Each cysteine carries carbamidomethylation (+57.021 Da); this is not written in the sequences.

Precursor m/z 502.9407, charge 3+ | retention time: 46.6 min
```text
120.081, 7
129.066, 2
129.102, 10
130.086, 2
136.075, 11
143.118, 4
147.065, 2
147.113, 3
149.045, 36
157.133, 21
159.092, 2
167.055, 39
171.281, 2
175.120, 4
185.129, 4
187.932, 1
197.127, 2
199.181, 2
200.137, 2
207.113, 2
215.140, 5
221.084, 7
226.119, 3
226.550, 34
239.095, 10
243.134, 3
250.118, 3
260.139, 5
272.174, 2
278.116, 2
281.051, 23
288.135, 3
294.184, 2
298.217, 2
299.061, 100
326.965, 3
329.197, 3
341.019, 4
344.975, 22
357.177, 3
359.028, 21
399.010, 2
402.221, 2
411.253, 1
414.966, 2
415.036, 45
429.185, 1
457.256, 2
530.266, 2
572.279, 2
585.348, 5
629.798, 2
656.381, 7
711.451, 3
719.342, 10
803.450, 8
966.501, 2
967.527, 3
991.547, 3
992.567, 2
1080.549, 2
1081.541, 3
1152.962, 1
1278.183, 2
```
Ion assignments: y1 +K 147.113, y5 585.348, y6 +A 656.381, y7 +F 803.450, y8 +Y 966.501, y9 +N 1080.549, b2 +AI 185.129, b3 +L 298.217, y1-H2O 129.102, y1-NH3 130.086, a2 157.133, imm(F) 120.081, imm(Y) 136.075
First choice: AILENYFAGRPQK
How sure: 0.90
PTMs: none
Molecular formula: C69H107N19O19
Calculated mass: 1505.7991 Da
Matched intensity: 16%
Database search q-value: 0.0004
Residues whose order the peaks leave open: A1-I2, G9-Q12

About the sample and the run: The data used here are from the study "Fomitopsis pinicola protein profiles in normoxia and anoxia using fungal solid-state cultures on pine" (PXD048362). Organism of origin: Fomitopsis pinicola. The digesting enzyme was trypsin. Acquired on Orbitrap Exploris 480.